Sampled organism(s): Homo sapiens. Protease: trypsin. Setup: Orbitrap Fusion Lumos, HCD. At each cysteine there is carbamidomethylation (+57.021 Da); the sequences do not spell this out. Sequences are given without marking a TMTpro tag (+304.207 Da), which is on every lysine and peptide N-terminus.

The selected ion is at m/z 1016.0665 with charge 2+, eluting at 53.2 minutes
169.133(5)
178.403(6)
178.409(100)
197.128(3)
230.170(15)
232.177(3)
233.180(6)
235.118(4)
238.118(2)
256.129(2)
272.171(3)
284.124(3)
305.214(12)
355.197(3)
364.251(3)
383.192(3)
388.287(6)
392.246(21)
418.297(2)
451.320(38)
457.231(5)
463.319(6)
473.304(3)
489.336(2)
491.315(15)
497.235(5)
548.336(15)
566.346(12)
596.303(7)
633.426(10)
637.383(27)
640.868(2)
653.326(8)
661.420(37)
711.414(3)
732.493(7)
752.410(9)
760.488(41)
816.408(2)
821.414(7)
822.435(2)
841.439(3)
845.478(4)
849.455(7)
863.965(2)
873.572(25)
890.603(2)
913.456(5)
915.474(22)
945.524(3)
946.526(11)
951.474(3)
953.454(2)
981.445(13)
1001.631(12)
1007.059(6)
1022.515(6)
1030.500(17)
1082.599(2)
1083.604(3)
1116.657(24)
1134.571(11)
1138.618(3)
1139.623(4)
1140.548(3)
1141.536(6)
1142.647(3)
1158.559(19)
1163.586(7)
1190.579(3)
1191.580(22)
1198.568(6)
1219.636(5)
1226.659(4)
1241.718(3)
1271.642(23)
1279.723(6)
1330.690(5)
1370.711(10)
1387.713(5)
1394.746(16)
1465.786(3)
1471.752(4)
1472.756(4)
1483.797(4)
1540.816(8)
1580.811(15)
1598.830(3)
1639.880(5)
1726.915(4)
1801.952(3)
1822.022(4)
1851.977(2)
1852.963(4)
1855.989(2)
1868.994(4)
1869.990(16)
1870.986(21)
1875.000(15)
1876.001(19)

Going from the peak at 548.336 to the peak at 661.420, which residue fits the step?
Between the peaks lies a gap of 113.084, matching leucine or isoleucine (L/I), for which the residue mass is 113.084.

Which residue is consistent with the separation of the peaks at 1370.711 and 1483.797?
That is a gap of 113.086, so it matches leucine or isoleucine (L/I) (residue mass 113.084).

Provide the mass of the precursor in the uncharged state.
Neutral mass = 2 × (m/z − 1.00728) = 2030.118 Da.

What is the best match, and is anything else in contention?
  SVGLVIQDYDADK (prob. 0.99)

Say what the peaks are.
760.488 is b5, 451.320 is y1, 661.420 is b4, 637.383 is y3, 873.572 is b6, 1116.657 is b8, 1271.642 is y8, 915.474 is y5, 392.246 is b1, 1158.559 is y7, 1030.500 is y6, 1394.746 is b10, 1580.811 is b12, 548.336 is b3, 491.315 is b2, 1001.631 is b7, 566.346 is y2, 305.214 is whole tag, 1370.711 is y9, 633.426 is a4, 752.410 is y4, 1540.816 is y11, 732.493 is a5, 1141.536 is y7-NH3, 1007.059 is precursor-H2O++, 463.319 is a2, 1279.723 is b9, 1639.880 is y12, 1483.797 is y10, 1465.786 is b11, 364.251 is a1, 1140.548 is y7-H2O, 473.304 is b2-H2O

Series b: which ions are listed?
b1, b2, b3, b4, b5, b6, b7, b8, b9, b10, b11 and b12.

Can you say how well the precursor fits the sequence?
The expected m/z is 1016.0663, making the error +0.2 ppm.